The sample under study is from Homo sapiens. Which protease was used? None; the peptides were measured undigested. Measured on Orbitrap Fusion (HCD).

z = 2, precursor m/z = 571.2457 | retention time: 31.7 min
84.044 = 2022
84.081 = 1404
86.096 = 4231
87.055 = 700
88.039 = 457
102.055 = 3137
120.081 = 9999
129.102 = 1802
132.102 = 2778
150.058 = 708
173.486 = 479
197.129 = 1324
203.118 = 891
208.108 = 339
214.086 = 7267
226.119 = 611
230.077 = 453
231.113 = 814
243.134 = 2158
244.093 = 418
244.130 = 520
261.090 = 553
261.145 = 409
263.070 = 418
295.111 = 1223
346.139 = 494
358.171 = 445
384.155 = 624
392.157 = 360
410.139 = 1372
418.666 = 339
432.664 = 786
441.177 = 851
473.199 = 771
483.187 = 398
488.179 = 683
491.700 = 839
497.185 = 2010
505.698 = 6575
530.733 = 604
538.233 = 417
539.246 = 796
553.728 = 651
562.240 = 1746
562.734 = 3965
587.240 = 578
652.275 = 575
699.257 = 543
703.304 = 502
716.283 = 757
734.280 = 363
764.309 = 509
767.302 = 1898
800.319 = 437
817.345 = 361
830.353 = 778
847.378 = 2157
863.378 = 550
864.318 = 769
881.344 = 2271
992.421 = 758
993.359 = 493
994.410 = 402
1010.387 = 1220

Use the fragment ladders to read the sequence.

Taking the precursor at m/z 571.2457 with its charge of 2+, we get a neutral mass of 1140.477 Da.

y ladder, read from the C-terminal end, beginning with water plus a proton (19.018):
y1 132.102: +113.084 = L/I
y2 261.145: +129.043 = E
y(n) 847.378: +586.233 = a gap that this step does not resolve
y(n) 994.410: +147.032 = M(+15.99)
Subtracting the last y ion from MH+: 147.07 = F

b ions in order from the N-terminus, measured from a proton (1.007):
b2 295.111: +294.104 = perhaps F + M(+15.99), or M + Y (order unknown)
b3 410.139: +115.028 = D
b4 538.233: +128.094 = K
b5 652.275: +114.042 = N
b6 767.302: +115.027 = D
b7 881.344: +114.042 = N
b8 1010.387: +129.043 = E
MH+ minus water minus the last b ion: 113.09 = L/I

The peptide in the match is FM[+15.9949]DKNDNEL, at 1140.476 Da by calculation. The masses do not tell L from I, so that choice is not read from the ladders.

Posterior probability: 0.99
Marked peaks: imm(E-H2O) (84.04), imm(K-NH3) (84.08), imm(L/I) (86.10), imm(N) (87.06), imm(D) (88.04), imm(E) (102.06), imm(F) (120.08), y_1 (132.10), int(ND) (230.08), b_2-CH4SO (231.11), y_2-H2O (243.13), int(NE) (244.09), int(DK) (244.13), y_2 (261.15), int(M[+15.9949]D) (263.07), b_2 (295.11), b_3-CH4SO (346.14), int(DKN) (358.17), b_6^2+ (384.16), b_3 (410.14), b_7-NH3^2+ (432.66), b_7^2+ (441.18), int(DKND) (473.20), b_8-NH3^2+ (497.19), b_8^2+ (505.70), b_4 (538.23), p-CH4SO^2+ (539.25), p-H2O^2+ (562.24), p-NH3^2+ (562.73), b_5 (652.28), b_6-CH4SO (703.30), b_6 (767.30), b_7-CH4SO (817.35), y_7-NH3 (830.35), y_7 (847.38), b_7-NH3 (864.32), b_7 (881.34), b_8-NH3 (993.36), y_8 (994.41), b_8 (1010.39)